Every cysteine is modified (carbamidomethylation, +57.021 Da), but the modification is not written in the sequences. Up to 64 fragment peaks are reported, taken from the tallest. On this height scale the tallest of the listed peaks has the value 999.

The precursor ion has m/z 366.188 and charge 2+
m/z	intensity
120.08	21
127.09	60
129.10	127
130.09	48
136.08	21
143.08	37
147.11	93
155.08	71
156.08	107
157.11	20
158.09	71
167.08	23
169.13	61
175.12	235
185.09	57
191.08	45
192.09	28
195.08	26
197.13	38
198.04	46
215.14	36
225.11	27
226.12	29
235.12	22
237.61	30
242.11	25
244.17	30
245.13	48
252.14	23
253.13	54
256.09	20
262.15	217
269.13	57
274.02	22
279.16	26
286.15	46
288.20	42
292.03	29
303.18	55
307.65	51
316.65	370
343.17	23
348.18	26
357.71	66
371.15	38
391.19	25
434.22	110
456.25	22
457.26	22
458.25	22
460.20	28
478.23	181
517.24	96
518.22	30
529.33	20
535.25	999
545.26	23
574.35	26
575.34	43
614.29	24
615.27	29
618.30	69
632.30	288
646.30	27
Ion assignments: 175.12 [y1 +R], 262.15 [y2 +S], 391.19 [y3 +E], 478.23 [y4 +S], 535.25 [y5 +G], 632.30 [y6 +P], 316.65 [y6^2], 197.13 [b2 +VP], 157.11 [y1-18], 158.09 [y1-17], 245.13 [y2-17], 518.22 [y5-17], 614.29 [y6-18], 615.27 [y6-17], 307.65 [y6-18^2], 169.13 [a2], 127.09 [internal PG-28], 155.08 [internal PG], 242.11 [internal PGS], 371.15 [internal PGSE]
Putative IDs:
#1 VPGSESR 99%
Modifications: none; Elemental formula: C29H50N10O12; Intensity explained: 61%; Bonds covered: 6 of 6; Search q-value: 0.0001; Protein's organism: Mus musculus; Neutral mass: 730.361 Da

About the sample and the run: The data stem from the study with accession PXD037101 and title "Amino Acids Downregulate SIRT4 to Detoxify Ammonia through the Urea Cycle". In terms of species, the sample is from Mus musculus. Recorded for this sample: material: liver; extract: carbamyl-lysine peptide immunoenrichment. The protease here was trypsin. How were the spectra acquired? On Orbitrap Fusion Lumos, using HCD.